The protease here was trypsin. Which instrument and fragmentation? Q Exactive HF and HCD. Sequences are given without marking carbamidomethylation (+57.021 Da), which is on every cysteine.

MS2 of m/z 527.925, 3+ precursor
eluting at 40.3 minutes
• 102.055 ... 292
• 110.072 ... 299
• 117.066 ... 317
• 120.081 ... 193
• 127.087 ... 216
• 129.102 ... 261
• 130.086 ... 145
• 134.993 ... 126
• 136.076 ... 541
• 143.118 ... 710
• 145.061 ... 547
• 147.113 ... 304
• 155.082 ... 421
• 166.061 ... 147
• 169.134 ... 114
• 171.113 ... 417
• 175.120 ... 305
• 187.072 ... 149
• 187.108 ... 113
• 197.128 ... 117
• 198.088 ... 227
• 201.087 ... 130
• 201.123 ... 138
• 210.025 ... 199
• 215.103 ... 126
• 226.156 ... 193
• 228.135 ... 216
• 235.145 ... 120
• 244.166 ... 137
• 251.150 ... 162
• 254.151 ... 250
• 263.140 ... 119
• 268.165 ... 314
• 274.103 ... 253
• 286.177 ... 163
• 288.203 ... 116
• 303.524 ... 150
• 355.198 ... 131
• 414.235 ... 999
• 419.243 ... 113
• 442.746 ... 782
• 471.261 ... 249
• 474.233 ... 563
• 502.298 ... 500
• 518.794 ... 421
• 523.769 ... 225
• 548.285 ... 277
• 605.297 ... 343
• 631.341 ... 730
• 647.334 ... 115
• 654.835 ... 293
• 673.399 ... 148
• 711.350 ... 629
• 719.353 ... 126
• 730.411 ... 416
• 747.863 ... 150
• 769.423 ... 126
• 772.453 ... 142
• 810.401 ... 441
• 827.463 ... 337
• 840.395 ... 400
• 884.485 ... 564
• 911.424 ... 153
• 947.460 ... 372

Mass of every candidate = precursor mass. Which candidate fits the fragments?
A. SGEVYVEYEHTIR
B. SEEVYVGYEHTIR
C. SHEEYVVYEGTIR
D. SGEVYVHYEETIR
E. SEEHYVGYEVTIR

Choose D, SGEVYVHYEETIR.

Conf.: very strong, 99%
Explained peaks: E immonium at 102.055, H immonium at 110.072, a2 at 117.066, Y immonium at 136.076, b2 at 145.061, y1 at 175.120, b3 at 274.103, y2 at 288.203, y7^2 at 474.233, y8^2 at 523.769, y9^2 at 605.297, y5 at 647.334, y10^2 at 654.835, y11^2 at 719.353, y12^2 at 747.863, y6 at 810.401, y7 at 947.460
Probable co-eluting peptide: GLGPVEGANLK [z=2] - y1 at 147.113, b2 at 171.113, b3 at 228.135, y5 at 502.298, y6 at 631.341, y7 at 730.411, y8 at 827.463, y9 at 884.485